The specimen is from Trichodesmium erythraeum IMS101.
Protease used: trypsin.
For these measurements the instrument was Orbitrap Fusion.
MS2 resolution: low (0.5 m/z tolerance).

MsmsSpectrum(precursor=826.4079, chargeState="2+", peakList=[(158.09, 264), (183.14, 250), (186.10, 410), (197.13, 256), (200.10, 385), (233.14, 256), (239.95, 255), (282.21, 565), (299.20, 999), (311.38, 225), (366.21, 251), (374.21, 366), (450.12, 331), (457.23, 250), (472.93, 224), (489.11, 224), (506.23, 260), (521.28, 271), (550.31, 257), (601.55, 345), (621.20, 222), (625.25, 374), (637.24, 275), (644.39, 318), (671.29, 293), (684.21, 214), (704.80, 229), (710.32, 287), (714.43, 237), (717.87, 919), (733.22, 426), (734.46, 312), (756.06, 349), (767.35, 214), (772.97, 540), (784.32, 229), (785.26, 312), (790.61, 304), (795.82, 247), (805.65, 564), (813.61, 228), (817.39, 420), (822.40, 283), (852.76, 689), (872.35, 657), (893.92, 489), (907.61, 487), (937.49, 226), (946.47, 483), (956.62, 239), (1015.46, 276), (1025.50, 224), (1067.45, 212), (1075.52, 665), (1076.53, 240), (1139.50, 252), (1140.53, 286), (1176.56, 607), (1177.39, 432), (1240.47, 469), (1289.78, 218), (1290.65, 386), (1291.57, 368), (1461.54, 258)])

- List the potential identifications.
  QGIITEEM[Oxidation]NFVAQR
Probability correct: 0.99

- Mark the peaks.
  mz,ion
158.09,a2 or y1-NH3
186.10,b2
282.21,b3-NH3
299.20,b3
374.21,y3
506.23,y8++
621.20,y10++
625.25,b6-NH3
817.39,precursor-H2O++
1015.46,b9-NH3
1139.50,y9
1240.47,y10

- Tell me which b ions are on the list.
  b2 and b3.

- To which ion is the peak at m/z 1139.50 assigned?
  Assignment for m/z 1139.50: y9, i.e. the last 9 residues (EEMNFVAQR), charge 1+.